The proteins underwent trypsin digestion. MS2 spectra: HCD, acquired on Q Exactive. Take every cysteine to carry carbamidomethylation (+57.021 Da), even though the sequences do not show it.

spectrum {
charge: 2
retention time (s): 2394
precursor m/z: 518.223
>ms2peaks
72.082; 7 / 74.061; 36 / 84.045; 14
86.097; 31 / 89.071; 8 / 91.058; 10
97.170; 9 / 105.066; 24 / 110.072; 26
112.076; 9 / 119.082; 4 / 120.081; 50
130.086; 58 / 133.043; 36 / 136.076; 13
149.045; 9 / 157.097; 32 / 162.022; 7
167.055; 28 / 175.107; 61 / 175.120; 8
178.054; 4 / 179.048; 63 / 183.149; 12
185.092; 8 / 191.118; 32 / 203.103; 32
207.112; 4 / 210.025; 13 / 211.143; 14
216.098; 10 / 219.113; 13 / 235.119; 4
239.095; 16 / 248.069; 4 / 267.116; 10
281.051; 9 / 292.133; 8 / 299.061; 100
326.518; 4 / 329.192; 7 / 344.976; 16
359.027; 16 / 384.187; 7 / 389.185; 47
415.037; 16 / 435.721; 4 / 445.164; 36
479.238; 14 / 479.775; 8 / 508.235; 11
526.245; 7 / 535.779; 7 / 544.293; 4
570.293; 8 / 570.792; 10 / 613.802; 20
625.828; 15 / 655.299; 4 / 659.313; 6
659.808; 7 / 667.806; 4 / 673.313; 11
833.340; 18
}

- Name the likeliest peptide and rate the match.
  TTCFHPIC
Match confidence: almost certain, 99%
Other candidates: -

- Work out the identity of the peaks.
  179.048  y1
175.107  a2
120.081  imm F
389.185  y3
445.164  CFH internal
74.061  a1
133.043  imm C(cam)
203.103  b2
86.097  imm L/I
110.072  imm H
833.340  y6
508.235  y4-H2O
673.313  y5
292.133  y2
185.092  b2-H2O
526.245  y4

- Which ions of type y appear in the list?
  y1, y2, y3, y4, y5 and y6.

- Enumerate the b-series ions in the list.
  b2.

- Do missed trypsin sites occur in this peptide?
  No, none.

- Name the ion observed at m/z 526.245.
  m/z 526.245 is due to y4, that is, the last 4 residues (HPIC), charge 1+.